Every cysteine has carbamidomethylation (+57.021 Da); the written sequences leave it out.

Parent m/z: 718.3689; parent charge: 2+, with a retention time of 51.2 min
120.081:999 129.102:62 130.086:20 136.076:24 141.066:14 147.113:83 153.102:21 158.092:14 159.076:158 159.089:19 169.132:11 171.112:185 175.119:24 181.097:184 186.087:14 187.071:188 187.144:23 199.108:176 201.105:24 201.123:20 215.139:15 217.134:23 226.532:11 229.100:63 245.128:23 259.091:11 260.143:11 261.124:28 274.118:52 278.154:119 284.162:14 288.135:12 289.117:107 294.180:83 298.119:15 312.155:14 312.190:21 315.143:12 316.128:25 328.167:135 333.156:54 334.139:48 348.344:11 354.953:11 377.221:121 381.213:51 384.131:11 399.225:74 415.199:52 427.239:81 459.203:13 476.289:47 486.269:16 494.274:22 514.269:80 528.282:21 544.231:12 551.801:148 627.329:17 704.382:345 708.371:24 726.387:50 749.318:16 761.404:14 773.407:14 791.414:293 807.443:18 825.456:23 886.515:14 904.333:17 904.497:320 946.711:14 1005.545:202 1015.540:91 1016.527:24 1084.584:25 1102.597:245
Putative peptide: N(deam)AFPTLSPMVVMK
Posterior probability: 0.99
Also possible: none in contention
Monoisotopic mass: 1434.7251 Da | Precursor error: -1.3 ppm | Protein match: CLOCK-interacting pacemaker (CIPC, Q9C0C6)
Peaks accounted for:
- imm. F, 120.081
- y6, 704.382
- y8, 904.497
- y7, 791.414
- y10, 1102.597
- y9, 1005.545
- b2, 187.071
- int(PT-CO), 171.112
- int(PT-H2O), 181.097
- int(PT), 199.108
- a2, 159.076
- y10²⁺, 551.801
- int(PMV), 328.167
- y3, 377.221
- y2, 278.154
- int(PTL-H2O), 294.180
- y1, 147.113
- int(PMVV), 427.239
- int(PTLS), 399.225
- int(PM), 229.100
- y1-H2O, 129.102
- int(SPMV), 415.199
- b3, 334.139
- y4, 476.289
- y2-NH3, 261.124
- b3-H2O, 316.128
- y10-H2O, 1084.584
- int(PM-CO), 201.105
- int(FP-CO), 217.134
- int(TL-CO), 187.144
- int(FP), 245.128
- y9-H2O²⁺, 494.274
- int(PTL), 312.190
- y1-NH3, 130.086
- int(LS), 201.123
- int(TL), 215.139
- y7-H2O, 773.407
- y2-H2O, 260.143

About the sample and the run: The sample was obtained from Homo sapiens. Peptides were produced with trypsin as the protease. The fragments were produced by HCD.